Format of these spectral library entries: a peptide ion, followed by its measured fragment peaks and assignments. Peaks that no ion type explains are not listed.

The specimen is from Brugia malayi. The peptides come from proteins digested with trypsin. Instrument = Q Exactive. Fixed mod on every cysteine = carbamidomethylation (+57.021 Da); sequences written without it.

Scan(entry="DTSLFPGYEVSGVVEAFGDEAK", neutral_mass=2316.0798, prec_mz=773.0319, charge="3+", ms2=[(102.055, 25.15, "imm E"), (120.080, 100.00, "imm F"), (129.102, 34.08, "y1-H2O"), (130.086, 15.05, "y1-NH3"), (136.075, 43.48, "imm Y"), (147.112, 24.49, "y1"), (155.081, 44.56, "int. PG"), (173.055, 13.04, "int. GD"), (173.092, 12.12, "int. EA-CO"), (189.086, 28.10, "a2"), (199.070, 34.42, "b2-H2O"), (201.086, 11.60, "int. EA"), (201.123, 20.79, "y2-NH3"), (217.081, 27.76, "b2"), (218.149, 41.53, "y2"), (221.091, 9.91, "int. GY"), (229.117, 22.95, "int. EV"), (244.128, 13.64, "int. VSG"), (245.076, 10.83, "int. DE"), (286.102, 93.70, "b3-H2O"), (304.113, 26.10, "b3"), (318.143, 25.61, "int. PGY"), (320.122, 16.30, "int. FGD"), (329.180, 26.25, "y3-H2O"), (347.191, 16.31, "y3"), (399.186, 46.56, "b4-H2O"), (417.195, 20.84, "b4"), (447.186, 57.91, "int. PGYE"), (519.238, 52.10, "y5"), (546.254, 32.23, "b5-H2O"), (564.265, 31.23, "b5"), (666.306, 42.60, "y6"), (737.344, 70.95, "y7"), (866.385, 63.09, "y8"), (877.414, 60.84, "y17++"), (950.943, 14.65, "y18++"), (951.449, 30.49, "y18++ isotope"), (965.454, 57.47, "y9"), (1121.545, 20.25, "y11"), (1208.582, 23.94, "y12"), (1352.633, 10.25, "b13")])
Probability: 99%

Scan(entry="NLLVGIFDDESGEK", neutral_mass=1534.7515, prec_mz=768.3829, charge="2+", ms2=[(102.055, 7.34, "imm E"), (120.081, 34.06, "imm F"), (129.102, 14.61, "y1-H2O"), (130.086, 6.71, "y1-NH3"), (143.118, 9.27, "int. GI-CO"), (147.113, 14.51, "y1"), (171.113, 3.39, "int. GI"), (185.165, 11.16, "int. LV-CO"), (187.071, 3.20, "int. GE"), (199.181, 3.49, "int. LL-CO"), (200.139, 100.00, "a2"), (211.108, 3.28, "b2-NH3"), (213.159, 6.98, "int. LV"), (217.081, 2.80, "int. ES"), (227.175, 3.20, "int. LL"), (228.134, 71.53, "b2"), (231.061, 3.19, "int. DD"), (235.107, 3.15, "int. FD-CO"), (245.076, 3.67, "int. DE"), (258.144, 6.34, "y2-H2O"), (263.102, 6.68, "int. FD"), (270.181, 7.46, "int. LVG"), (276.155, 3.39, "y2"), (313.223, 10.64, "a3"), (315.166, 3.80, "y3-H2O"), (323.208, 7.86, "b3-H2O"), (324.192, 6.04, "b3-NH3"), (332.109, 3.03, "int. DES"), (333.176, 7.86, "y3"), (341.217, 76.03, "b3"), (360.103, 3.00, "int. DDE"), (378.129, 6.93, "int. FDD"), (420.207, 17.97, "y4"), (440.286, 13.49, "b4"), (480.280, 3.25, "b5-NH3"), (497.307, 4.80, "b5"), (531.241, 4.35, "y5-H2O"), (549.250, 10.04, "y5"), (610.390, 5.62, "b6"), (654.816, 5.63, "y12++"), (664.278, 11.76, "y6"), (759.378, 3.98, "parent-H2O++"), (779.302, 14.07, "y7"), (926.372, 36.28, "y8"), (1039.448, 7.15, "y9"), (1096.478, 83.89, "y10"), (1177.540, 3.30, "y11-H2O"), (1195.546, 54.15, "y11"), (1308.628, 18.29, "y12")])
Probability: 99%